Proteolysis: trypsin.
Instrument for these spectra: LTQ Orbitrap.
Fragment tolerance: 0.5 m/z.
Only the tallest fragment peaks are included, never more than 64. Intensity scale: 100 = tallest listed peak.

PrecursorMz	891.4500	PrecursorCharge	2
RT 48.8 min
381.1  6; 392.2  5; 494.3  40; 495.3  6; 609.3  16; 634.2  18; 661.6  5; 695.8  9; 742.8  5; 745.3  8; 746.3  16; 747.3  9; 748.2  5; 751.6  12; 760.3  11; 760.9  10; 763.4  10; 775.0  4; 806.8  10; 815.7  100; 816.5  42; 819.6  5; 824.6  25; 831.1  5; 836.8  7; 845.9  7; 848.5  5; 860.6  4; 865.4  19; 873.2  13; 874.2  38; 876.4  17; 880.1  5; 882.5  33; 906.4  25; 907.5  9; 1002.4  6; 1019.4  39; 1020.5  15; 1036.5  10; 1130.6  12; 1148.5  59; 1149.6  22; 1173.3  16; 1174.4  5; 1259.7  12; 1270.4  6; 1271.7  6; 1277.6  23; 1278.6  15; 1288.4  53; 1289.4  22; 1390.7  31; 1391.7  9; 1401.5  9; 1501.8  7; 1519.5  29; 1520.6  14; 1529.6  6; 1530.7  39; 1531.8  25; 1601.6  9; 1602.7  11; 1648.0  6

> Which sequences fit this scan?
K(+6.02)QELEEIC(+57.02)HDLEAR(+6.02) (99%)

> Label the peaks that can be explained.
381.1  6 [y3]; 392.2  5 [b3]; 494.3  40 [y4]; 495.3  6 [y4 13C]; 609.3  16 [y5]; 634.2  18 [b5]; 661.6  5 [?]; 695.8  9 [y11²⁺]; 742.8  5 [?]; 745.3  8 [b6-H2O]; 746.3  16 [y6 or b6-NH3]; 747.3  9 [?]; 748.2  5 [?]; 751.6  12 [?]; 760.3  11 [y12²⁺]; 760.9  10 [?]; 763.4  10 [b6]; 775.0  4 [?]; 806.8  10 [?]; 815.7  100 [?]; 816.5  42 [?]; 819.6  5 [?]; 824.6  25 [y13²⁺]; 831.1  5 [?]; 836.8  7 [?]; 845.9  7 [?]; 848.5  5 [a7]; 860.6  4 [?]; 865.4  19 [?]; 873.2  13 [?]; 874.2  38 [?]; 876.4  17 [b7]; 880.1  5 [?]; 882.5  33 [parent-H2O²⁺]; 906.4  25 [y7]; 907.5  9 [y7 13C]; 1002.4  6 [y8-NH3]; 1019.4  39 [y8]; 1020.5  15 [y8 13C]; 1036.5  10 [b8]; 1130.6  12 [?]; 1148.5  59 [y9]; 1149.6  22 [y9 13C]; 1173.3  16 [b9]; 1174.4  5 [b9 13C]; 1259.7  12 [?]; 1270.4  6 [b10-H2O]; 1271.7  6 [b10-NH3]; 1277.6  23 [y10]; 1278.6  15 [y10 13C]; 1288.4  53 [b10]; 1289.4  22 [b10 13C]; 1390.7  31 [y11]; 1391.7  9 [y11 13C]; 1401.5  9 [b11]; 1501.8  7 [y12-H2O]; 1519.5  29 [y12]; 1520.6  14 [y12 13C]; 1529.6  6 [?]; 1530.7  39 [b12]; 1531.8  25 [b12 13C]; 1601.6  9 [b13]; 1602.7  11 [b13 13C]; 1648.0  6 [?]

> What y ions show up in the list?
y3, y4, y5, y7, y8, y9, y10, y11, y12 and y13.

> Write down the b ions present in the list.
b3, b5, b6, b7, b8, b9, b10, b11, b12 and b13.

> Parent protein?
Myosin-9 (Myh9, Q8VDD5), residues 910 to 923.